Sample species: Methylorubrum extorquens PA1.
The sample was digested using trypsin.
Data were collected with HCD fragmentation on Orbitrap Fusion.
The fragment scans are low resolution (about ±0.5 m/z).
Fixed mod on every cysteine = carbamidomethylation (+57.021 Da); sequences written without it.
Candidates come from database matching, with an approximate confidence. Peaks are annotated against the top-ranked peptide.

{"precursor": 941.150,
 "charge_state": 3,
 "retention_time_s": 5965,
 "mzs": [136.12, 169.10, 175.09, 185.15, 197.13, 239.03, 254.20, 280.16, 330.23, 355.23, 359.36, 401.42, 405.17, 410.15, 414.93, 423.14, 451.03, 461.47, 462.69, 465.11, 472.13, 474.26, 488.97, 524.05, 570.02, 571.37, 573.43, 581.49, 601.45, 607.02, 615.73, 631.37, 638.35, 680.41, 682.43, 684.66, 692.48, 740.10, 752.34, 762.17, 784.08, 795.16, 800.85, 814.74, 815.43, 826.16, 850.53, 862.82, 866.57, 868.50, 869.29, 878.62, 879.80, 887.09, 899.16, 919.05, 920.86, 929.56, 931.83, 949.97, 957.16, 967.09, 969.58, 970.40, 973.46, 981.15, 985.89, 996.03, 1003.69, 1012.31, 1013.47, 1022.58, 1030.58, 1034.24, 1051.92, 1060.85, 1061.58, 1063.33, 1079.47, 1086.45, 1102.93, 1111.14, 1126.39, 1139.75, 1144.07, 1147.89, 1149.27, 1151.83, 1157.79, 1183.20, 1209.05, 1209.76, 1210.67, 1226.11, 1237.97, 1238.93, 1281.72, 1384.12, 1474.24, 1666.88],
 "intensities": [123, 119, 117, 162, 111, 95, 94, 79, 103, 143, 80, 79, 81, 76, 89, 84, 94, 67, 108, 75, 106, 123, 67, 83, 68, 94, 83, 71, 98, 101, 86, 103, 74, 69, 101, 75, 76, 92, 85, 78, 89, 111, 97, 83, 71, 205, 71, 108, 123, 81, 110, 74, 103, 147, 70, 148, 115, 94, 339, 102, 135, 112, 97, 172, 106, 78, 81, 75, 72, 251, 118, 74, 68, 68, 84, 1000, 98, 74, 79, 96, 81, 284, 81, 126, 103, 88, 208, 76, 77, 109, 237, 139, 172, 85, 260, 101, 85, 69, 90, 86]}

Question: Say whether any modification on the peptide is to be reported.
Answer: Nope.

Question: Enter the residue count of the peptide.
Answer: It has 28 residues.

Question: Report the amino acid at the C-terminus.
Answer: R (arginine).

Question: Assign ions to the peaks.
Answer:
y1 +R: 175.09
y3 +AL: 359.36
y6 +GEH: 682.43
y8 +EG: 868.50
y9 +T: 969.58
y11 +GL: 1139.75
y12 +A: 1210.67
y18^2+: 919.05
y20^2+ +AD: 1012.31
y21^2+ +P: 1060.85
y22^2+ +T: 1111.14
y24^2+ +PV: 1209.05
y25^2+ +G: 1237.97
b2 +IA: 185.15
b4 +YG: 405.17
b6 +PV: 601.45
b14^2+: 692.48
y8-18: 850.53
y23-18^2+: 1151.83
b3-18: 330.23
b15-18^2+: 740.10
b22-18^2+: 1061.58
immonium Y: 136.12

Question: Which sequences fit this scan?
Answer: IAYGPVTPADVEGLLDAGLTEGGEHALR 0.99

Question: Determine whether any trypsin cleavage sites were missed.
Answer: Zero.

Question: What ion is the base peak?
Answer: m/z 1060.85 is due to y21^2+, that is, the last 21 residues (PADVEGLLDAGLTEGGEHALR), charge 2+.